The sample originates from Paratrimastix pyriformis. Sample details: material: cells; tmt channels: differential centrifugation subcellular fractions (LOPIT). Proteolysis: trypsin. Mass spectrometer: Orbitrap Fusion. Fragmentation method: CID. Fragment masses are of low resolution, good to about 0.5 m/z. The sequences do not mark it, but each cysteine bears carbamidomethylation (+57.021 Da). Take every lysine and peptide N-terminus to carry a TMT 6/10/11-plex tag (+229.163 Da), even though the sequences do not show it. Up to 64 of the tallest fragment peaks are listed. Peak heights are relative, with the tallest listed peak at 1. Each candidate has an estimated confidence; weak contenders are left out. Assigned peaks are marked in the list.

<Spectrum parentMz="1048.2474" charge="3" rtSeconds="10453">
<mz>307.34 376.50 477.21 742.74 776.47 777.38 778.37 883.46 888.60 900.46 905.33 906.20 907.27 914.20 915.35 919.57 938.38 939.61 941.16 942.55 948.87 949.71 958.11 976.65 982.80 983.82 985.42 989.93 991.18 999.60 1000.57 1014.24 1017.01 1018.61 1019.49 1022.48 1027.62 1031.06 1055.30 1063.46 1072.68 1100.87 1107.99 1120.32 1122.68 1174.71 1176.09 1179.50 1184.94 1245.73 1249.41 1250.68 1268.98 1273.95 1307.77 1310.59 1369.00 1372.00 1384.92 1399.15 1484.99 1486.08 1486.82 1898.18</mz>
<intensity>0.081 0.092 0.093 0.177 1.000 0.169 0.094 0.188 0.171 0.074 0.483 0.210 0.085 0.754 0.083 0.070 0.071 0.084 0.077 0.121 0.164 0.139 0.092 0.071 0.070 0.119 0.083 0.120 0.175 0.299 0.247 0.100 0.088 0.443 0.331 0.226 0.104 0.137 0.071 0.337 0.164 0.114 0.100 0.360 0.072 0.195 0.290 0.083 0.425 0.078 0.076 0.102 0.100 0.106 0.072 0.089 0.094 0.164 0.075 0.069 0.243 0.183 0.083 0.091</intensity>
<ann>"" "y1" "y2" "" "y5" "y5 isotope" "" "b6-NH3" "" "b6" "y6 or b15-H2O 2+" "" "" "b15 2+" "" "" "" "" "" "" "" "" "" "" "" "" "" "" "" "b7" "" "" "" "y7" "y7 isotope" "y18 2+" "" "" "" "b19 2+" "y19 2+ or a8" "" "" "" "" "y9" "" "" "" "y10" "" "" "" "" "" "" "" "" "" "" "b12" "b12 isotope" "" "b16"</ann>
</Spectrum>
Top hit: WSGLNLVTGDVIN[Deamidated]NLAAGVLEPAMTK [0.50]; alternatively WSGLNLVTGDVINN[Deamidated]LAAGVLEPAMTK [0.40]
The doubt is over which residue is modified.
Source protein: T-complex protein 1 subunit alpha (PAPYR_5916, A0ABQ8UGI0)
Precursor neutral mass: 3141.720 Da